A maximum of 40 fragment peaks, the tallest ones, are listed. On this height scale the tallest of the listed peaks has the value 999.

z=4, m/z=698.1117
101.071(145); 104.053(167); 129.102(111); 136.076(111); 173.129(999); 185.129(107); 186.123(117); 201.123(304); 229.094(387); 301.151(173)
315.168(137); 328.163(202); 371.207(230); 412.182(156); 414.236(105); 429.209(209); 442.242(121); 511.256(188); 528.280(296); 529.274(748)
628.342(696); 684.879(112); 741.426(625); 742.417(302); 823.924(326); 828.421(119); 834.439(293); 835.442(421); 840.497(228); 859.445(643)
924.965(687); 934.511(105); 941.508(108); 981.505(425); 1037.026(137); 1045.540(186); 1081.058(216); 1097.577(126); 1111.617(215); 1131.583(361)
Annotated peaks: 371.207 (y3), 442.242 (y4), 529.274 (y5), 628.342 (y6), 741.426 (y7), 840.497 (y8), 1111.617 (y11), 684.879 (y13++), 823.924 (y15++), 859.445 (y16++), 924.965 (y17++), 981.505 (y18++), 1045.540 (y19++), 1081.058 (y20++), 1131.583 (y21++), 201.123 (b2), 315.168 (b3), 429.209 (b4), 528.280 (b5), 828.421 (b8), 941.508 (b9), 129.102 (y1-H2O), 1037.026 (y19-NH3++), 412.182 (b4-NH3), 511.256 (b5-NH3), 173.129 (a2), 186.123 (int KG), 229.094 (int NN), 301.151 (int TAQ), 328.163 (int NNV), 414.236 (int TAQL), 101.071 (imm(Q)), 104.053 (imm(M)), 136.076 (imm(Y))
Leading candidate: SLNNVTAQLMAYDEKGDVVLVSAHSK - 99%
Molecular formula: C120H197N33O41S
Monoisotopic mass: 2788.4065 Da
Error: +4.0 ppm
Explained intensity: 88%
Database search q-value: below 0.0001
Species: Methanococcus maripaludis
Residues whose order the peaks leave open: S1-L2, Y12-D13, E14-K15, G16-V18, H24-K26

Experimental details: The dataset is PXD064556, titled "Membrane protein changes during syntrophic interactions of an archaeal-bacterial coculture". The study covers Nitratidesulfovibrio vulgaris str. Hildenborough and Methanococcus maripaludis S2. Recorded for this sample: treatment: monoculture; material: whole cells; medium: CCMA medium, anaerobic, 37 °C; time: stationary phase. Digestion was done with trypsin. Instrument: Orbitrap Exploris 480 (fragmentation by HCD).